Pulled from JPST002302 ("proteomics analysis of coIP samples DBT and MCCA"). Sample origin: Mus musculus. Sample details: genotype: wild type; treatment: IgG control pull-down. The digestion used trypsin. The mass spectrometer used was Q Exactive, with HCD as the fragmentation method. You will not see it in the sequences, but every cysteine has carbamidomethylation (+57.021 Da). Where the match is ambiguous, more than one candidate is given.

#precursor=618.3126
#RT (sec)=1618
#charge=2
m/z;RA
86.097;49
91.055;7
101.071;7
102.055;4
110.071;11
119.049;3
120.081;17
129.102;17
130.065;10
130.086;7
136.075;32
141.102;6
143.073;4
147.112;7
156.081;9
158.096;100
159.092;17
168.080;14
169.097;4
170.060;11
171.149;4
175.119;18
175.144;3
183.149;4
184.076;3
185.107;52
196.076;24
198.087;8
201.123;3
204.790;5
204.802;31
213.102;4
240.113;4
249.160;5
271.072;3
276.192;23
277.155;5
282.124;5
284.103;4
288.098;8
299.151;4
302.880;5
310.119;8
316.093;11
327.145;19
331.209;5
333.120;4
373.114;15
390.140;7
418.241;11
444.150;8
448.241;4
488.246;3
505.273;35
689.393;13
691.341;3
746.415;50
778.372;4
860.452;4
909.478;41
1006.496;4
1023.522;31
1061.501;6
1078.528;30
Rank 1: [+26.0157]-WNYGALSSGVR
How sure: 0.80
Peak assignments:
| m/z | ion |
|---|---|
| 175.119 | y(1) |
| 331.209 | y(3) |
| 418.241 | y(4) |
| 505.273 | y(5) |
| 689.393 | y(7) |
| 746.415 | y(8) |
| 909.478 | y(9) |
| 1023.522 | y(10) |
| 213.102 | b(1) |
| 327.145 | b(2) |
| 1061.501 | b(10) |
| 488.246 | y(5)-NH3 |
| 1006.496 | y(10)-NH3 |
| 310.119 | b(2)-NH3 |
| 185.107 | a(1) |
| 299.151 | a(2) |
| 201.123 | int. LS |
| 86.097 | imm L/I |
| 136.075 | imm Y |
| 159.092 | imm W |